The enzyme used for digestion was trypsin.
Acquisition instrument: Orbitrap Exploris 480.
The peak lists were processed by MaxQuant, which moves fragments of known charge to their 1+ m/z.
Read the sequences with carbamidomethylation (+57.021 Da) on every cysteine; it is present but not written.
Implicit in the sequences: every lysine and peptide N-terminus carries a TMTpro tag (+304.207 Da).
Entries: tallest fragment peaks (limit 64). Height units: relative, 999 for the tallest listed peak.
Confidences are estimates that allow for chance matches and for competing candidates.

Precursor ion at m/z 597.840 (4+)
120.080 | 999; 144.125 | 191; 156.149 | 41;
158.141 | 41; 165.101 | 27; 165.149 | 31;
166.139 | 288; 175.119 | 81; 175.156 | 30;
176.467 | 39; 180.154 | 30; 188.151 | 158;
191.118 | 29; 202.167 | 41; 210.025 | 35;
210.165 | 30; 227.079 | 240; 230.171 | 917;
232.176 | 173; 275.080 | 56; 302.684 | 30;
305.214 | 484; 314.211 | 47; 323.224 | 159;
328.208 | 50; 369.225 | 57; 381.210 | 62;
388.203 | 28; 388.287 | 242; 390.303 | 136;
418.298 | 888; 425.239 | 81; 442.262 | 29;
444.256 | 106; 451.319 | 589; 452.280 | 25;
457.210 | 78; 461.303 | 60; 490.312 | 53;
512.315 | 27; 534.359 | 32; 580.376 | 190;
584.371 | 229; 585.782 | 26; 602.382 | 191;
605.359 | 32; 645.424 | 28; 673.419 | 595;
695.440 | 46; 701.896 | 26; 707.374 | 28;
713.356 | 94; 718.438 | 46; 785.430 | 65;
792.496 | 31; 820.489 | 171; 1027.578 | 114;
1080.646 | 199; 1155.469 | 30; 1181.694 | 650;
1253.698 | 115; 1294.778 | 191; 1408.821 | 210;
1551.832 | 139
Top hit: IPSAFCNLTGFKPTAR (confident, 99%)
Modified residues: only the fixed ones
Elemental formula: C96[13C]14H176N24[15N]4O28S
Intensity explained: 55%
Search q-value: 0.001
Order not shown by the fragments: P2-S3, F11-K12, P13-A15
Explained peaks:
* 120.08 = imm F
* 165.10 = y3-H2O²⁺
* 175.12 = y1
* 275.08 = CN internal
* 305.21 = tag ion
* 390.30 = a1
* 418.30 = b1
* 444.26 = y4
* 512.32 = y6²⁺
* 580.38 = FK internal
* 584.37 = b3-H2O
* 602.38 = b3
* 645.42 = a4
* 673.42 = b4
* 792.50 = a5
* 820.49 = b5
* 1080.65 = y7
* 1181.69 = y8
* 1294.78 = y9
* 1408.82 = y10
* 1551.83 = y11-NH3